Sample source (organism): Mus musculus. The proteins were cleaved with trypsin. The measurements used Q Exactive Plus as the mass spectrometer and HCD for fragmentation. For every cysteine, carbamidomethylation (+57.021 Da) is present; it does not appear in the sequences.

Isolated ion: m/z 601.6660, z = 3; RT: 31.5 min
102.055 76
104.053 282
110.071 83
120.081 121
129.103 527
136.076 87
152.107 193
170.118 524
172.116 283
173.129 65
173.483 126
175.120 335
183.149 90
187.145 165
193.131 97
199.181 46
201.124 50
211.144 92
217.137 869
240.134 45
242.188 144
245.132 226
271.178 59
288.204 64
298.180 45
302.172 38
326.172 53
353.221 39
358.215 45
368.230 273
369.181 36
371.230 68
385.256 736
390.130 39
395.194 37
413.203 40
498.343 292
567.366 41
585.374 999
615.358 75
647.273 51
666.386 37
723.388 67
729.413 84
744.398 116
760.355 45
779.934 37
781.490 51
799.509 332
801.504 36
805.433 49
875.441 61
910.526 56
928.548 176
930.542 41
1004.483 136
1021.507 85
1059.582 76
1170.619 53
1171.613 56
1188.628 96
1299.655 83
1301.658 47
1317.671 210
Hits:
#1 MILKEEMEK(hib)SLPIR (90%)
Precursor error: +4.4 ppm; Intensity explained: 69%; Bond coverage: 12 of 13; From protein: Dematin (Dmtn, Q9WV69); Location: 251-264; Species: Mus musculus; Neutral mass: 1801.976 Da; Order taken from the database: M1-I2
Matched peaks:
- y1 +R, 175.12
- y2 +I, 288.20
- y3 +P, 385.26
- y3++, 193.13
- y4 +L, 498.34
- y5 +S, 585.37
- y6 +K(hib), 799.51
- y7 +E, 928.55
- y8 +M, 1059.58
- y9 +E, 1188.63
- y10 +E, 1317.67
- y11++ +K, 723.39
- y12++ +L, 779.93
- b2 +MI, 245.13
- b3 +L, 358.22
- b5 +KE, 615.36
- b6 +E, 744.40
- b7 +M, 875.44
- b8 +E, 1004.48
- y2-NH3, 271.18
- y3-NH3, 368.23
- y5-H2O, 567.37
- y6-H2O, 781.49
- y7-H2O, 910.53
- y9-H2O, 1170.62
- y9-NH3, 1171.61
- y10-H2O, 1299.66
- a2, 217.14
- int SL-CO, 173.13
- int LP-CO, 183.15
- int SL, 201.12
- int LP, 211.14
- int LK, 242.19
- int K(hib)S, 302.17
- int LKE-H2O, 353.22
- int LKE, 371.23
- imm. E, 102.06
- imm. M, 104.05